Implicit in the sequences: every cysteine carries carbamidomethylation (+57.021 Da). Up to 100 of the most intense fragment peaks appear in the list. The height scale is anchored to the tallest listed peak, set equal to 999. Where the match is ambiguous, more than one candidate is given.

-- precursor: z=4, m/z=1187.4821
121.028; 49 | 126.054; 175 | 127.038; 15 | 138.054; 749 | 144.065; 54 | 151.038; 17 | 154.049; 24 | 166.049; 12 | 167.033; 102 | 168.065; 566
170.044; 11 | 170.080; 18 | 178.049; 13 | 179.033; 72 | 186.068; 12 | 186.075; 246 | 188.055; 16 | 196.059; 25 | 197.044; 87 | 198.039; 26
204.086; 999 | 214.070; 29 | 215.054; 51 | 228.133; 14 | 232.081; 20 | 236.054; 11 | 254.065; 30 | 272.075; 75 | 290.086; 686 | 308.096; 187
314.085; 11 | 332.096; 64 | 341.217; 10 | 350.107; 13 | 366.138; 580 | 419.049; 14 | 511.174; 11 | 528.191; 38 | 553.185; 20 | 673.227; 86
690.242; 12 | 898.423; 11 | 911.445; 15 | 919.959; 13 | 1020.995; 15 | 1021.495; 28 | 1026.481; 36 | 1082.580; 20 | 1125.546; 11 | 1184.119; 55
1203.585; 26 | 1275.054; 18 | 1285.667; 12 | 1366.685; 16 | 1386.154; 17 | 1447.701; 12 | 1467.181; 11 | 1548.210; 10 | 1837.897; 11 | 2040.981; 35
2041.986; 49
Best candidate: NLINDYVSN[Glycan:HexNAc5Hex6NeuGc3]QTQGMIK
Reliability: 0.90
Modified residues: an N-glycan of composition HexNAc5Hex6NeuGc3 on N9; Molecular formula: C187H304N30O109S; Calculated monoisotopic mass: 4745.8888 Da; Precursor error: +2.2 ppm; Share of listed intensity explained: 76%; Bond coverage: 3 of 15; From protein: Serine protease inhibitor A3K (Serpina3k, P07759); Protein positions: 177-192; Precursor neutral mass: 4745.899 Da; Residues whose order the peaks leave open: N1-L2, N4-G13, M14-K16
Ions assigned:
204.09	HexNAc
138.05	HexNAc fragment
290.09	NeuGc-H2O
366.14	HexHexNAc
168.07	HexNAc-2H2O
186.08	HexNAc-H2O
308.10	NeuGc
144.07	HexNAc fragment
2041.99	Y1 M+1
528.19	Hex2HexNAc
2040.98	Y1
1021.50	Y1^2+ M+1
1203.59	Y3^2+
1021.00	Y1^2+
228.13	b2
1447.70	b13
1837.90	Y0
341.22	b3

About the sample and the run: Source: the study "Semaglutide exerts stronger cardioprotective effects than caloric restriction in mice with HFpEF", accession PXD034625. The material is from Mus musculus. Proteins from plasma digested with trypsin, peptides fractionated offline (Dionex Ultimate 3000), separated by Easy-nLC 1200 and measured on Orbitrap Exploris 480 or Q Exactive HF; DDA library runs, DIA for samples. Conditions of this sample: material: blood plasma. Digested with trypsin. MS2 fragmentation method: HCD.